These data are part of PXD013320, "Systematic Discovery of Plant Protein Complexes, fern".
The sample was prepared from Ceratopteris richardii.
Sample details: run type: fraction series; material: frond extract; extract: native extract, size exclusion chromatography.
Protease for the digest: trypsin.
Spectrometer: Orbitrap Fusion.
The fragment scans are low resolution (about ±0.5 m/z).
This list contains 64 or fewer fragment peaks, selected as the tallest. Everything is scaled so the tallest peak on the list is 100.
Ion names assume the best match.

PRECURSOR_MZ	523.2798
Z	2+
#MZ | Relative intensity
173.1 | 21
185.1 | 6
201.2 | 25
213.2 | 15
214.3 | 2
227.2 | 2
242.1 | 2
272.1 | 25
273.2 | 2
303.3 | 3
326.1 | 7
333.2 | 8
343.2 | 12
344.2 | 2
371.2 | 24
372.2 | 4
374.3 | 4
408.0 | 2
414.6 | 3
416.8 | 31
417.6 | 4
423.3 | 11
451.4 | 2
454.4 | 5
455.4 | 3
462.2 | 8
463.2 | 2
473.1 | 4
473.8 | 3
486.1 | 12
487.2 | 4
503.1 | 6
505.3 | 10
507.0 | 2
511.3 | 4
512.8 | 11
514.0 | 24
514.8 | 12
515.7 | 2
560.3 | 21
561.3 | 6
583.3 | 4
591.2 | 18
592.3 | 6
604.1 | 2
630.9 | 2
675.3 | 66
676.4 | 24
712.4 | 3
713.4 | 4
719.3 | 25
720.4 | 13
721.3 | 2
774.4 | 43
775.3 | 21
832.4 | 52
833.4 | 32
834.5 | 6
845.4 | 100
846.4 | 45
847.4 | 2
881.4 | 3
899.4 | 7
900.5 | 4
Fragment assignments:
y3: 303.3
y4: 374.3
y6: 560.3
y7: 675.3
y8: 774.4
y9: 845.4
y9^2: 423.3
b2: 201.2
b3: 272.1
b4: 371.2
b5: 486.1
b10: 899.4
b10-H2O: 881.4
a2: 173.1
a4: 343.2
b4 isotope: 372.2
b5 isotope: 487.2
y6 isotope: 561.3
y7 isotope: 676.4
y8 isotope: 775.3
y9 isotope: 846.4
b10 isotope: 900.5
Top candidate: SLAVDGEAGVK [0.99]
Modifications: none
Formula: C44H76N12O17
Share of listed intensity explained: 58%
Backbone bonds with an ion: 7 of 10
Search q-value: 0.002
Precursor neutral mass: 1044.545 Da
Cleavage: one end was not made by the enzyme
Order taken from the database: S1-L2, G6-E7, G9-V10